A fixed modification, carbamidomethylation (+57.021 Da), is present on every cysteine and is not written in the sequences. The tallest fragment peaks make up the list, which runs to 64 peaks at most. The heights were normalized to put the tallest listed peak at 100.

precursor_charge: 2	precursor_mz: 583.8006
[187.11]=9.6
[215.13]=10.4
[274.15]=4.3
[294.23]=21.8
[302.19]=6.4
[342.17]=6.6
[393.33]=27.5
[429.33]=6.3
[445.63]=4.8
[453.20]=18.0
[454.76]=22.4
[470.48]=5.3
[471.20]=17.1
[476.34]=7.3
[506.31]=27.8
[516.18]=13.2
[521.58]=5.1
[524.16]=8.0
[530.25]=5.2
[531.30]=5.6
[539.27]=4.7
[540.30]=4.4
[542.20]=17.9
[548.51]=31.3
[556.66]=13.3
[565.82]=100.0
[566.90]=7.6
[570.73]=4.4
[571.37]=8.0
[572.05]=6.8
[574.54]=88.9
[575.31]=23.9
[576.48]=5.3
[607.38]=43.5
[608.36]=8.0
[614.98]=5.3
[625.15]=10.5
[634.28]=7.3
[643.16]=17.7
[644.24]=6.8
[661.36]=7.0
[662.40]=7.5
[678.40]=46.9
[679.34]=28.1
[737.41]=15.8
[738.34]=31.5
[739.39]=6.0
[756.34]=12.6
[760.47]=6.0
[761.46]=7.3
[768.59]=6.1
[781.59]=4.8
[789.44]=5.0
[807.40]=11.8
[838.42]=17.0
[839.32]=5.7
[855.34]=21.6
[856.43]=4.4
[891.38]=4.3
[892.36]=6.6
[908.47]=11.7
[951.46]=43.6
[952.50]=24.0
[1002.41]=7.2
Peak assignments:
m/z 294.23: y2 +FK
m/z 393.33: y3 +V
m/z 506.31: y4 +I
m/z 607.38: y5 +T
m/z 678.40: y6 +A
m/z 807.40: y7 +E
m/z 908.47: y8 +T
m/z 454.76: y8²⁺
m/z 789.44: y7-H2O
m/z 891.38: y8-NH3
m/z 342.17: b3-H2O
m/z 471.20: b4-H2O
m/z 542.20: b5-H2O
m/z 643.16: b6-H2O
m/z 756.34: b7-H2O
m/z 855.34: b8-H2O
m/z 1002.41: b9-H2O
m/z 574.54: precursor-H2O²⁺
m/z 608.36: y5 13C
m/z 644.24: b6-H2O 13C
m/z 856.43: b8-H2O 13C
Ranking:
1. EETEATIVFK (prob. 0.99)
PTMs: none | Molecular formula: C52H83N11O19 | Calculated monoisotopic mass: 1165.5867 Da | Error: -0.0 ppm | Explained intensity: 44% | Cleavages seen: 7 of 9 | From protein: Protein-glutamine gamma-glutamyltransferase K (CGI_10001021, K1QEF9) | Residues: 461-470 | Organism: Magallana gigas

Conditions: Sample origin: Magallana gigas. Experimental condition: material: gill mitochondria; extract: phosphoprotein-enriched mitochondrial proteins. The proteins had been digested by trypsin. The fragment scans are low resolution (about ±0.5 m/z).